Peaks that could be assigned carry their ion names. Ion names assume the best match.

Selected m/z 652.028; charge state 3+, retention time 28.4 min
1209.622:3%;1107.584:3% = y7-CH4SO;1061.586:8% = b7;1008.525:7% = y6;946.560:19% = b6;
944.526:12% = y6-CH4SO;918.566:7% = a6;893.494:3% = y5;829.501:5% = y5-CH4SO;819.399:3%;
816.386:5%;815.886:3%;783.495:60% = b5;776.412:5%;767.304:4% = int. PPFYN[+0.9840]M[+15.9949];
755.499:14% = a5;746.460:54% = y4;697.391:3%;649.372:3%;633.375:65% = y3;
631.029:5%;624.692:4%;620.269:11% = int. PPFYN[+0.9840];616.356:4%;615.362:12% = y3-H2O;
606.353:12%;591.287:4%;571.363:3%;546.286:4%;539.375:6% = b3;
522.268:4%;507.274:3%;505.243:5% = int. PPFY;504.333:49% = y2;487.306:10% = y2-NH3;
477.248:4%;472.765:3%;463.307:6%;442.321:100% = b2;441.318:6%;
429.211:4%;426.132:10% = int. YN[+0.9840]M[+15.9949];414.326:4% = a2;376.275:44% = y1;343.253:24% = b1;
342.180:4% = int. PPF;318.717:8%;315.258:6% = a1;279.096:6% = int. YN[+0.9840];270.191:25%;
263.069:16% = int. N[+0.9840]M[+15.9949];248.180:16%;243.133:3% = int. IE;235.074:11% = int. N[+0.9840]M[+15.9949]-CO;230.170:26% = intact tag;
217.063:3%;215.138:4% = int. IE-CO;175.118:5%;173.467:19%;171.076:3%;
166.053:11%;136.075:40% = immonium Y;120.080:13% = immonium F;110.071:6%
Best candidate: [+229.1629]-IVPPFYN[+0.9840]M[+15.9949]IEQK[+229.1629]
Match probability: 99%
Formula: C86[13C]8H146N16[15N]2O24S; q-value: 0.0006; Protein: Aspartic-type endopeptidase-like protein (CTHT_0016370, G0S288); Location: 205-216; Organism: Chaetomium thermophilum; Observed mass: 1953.062 Da; Stretches of unproven order: P4-F5

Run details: organism=Thermochaetoides thermophila. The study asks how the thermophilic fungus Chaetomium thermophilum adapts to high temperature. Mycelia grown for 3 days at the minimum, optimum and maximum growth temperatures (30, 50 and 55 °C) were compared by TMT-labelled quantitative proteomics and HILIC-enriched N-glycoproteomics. Recorded for this sample: strain: CGMCC 3.17990; material: mycelium; medium: CCM medium; time: 3 days growth; temperature: 30, 50 and 55 °C mixed in one TMT set; fraction: 9. The sample was digested using trypsin. These are HCD spectra acquired on Q Exactive Plus.